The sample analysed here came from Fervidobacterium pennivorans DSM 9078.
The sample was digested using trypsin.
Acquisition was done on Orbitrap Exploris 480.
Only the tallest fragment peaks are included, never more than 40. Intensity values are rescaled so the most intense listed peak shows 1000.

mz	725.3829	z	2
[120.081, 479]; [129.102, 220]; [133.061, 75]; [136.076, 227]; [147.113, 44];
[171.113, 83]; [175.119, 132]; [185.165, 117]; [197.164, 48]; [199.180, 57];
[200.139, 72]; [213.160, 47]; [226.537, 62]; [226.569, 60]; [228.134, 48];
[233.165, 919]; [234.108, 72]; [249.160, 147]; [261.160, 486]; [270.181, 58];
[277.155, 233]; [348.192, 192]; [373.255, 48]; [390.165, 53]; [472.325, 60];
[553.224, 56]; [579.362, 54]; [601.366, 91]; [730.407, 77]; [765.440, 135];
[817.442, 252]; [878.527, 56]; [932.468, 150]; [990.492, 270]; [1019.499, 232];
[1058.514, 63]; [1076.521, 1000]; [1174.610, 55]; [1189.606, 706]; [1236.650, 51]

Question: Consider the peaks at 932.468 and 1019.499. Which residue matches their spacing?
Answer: Spacing 87.031 -> serine (S), residue mass 87.032.

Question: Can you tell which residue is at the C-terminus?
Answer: R = arginine.

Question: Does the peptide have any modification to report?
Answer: No, none.

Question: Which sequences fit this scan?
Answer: FIIGSDSEEVVVR 0.99

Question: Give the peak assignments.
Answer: 120.081: imm(F), 171.113: internal IG, 175.119: y1, 233.165: a2, 261.160: b2, 373.255: y3, 472.325: y4, 601.366: y5, 730.407: y6, 817.442: y7, 932.468: y8, 1019.499: y9, 1058.514: y10-H2O, 1076.521: y10, 1189.606: y11

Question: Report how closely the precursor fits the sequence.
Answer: The m/z should be 725.3828 in theory, so the error is +0.1 ppm.

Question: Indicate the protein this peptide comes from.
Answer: Alpha-mannosidase (Ferpe_1013, H9UC79), residues 795 to 807.

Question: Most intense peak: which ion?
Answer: m/z 1076.521 is labelled y10, which refers to the last 10 residues (GSDSEEVVVR), charge 1+.